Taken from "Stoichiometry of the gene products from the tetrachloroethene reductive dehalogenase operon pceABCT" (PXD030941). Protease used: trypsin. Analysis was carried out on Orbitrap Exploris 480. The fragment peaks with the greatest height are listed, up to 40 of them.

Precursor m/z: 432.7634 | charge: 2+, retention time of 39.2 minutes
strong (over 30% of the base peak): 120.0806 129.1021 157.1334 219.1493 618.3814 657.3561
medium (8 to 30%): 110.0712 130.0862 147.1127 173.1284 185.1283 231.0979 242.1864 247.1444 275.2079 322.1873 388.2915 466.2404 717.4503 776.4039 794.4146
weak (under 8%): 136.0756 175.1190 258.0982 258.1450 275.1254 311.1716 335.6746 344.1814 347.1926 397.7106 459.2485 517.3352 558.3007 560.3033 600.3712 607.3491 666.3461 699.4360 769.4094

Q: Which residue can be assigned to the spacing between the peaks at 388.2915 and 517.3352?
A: Gap: 129.0437 | Match: glutamate (E) | Residue mass: 129.0426

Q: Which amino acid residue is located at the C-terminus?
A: Lysine (K)

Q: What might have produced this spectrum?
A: FVTEIKK (prob. 0.99)

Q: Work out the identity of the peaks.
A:
- y1+, 147.1127
- y2+, 275.2079
- y3+, 388.2915
- y4+, 517.3352
- y5+, 618.3814
- y6+, 717.4503
- b2+, 247.1444
- y1-H2O+, 129.1021
- y1-NH3+, 130.0862
- y5-H2O+, 600.3712
- y6-H2O+, 699.4360
- a2+, 219.1493
- internal TE, 231.0979
- internal IK, 242.1864
- internal TEI, 344.1814
- Imm-F, 120.0806

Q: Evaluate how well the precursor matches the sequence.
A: The m/z calculates to 432.7631, so the error is +0.7 ppm.

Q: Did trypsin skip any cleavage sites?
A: Uncut after K6; total 1.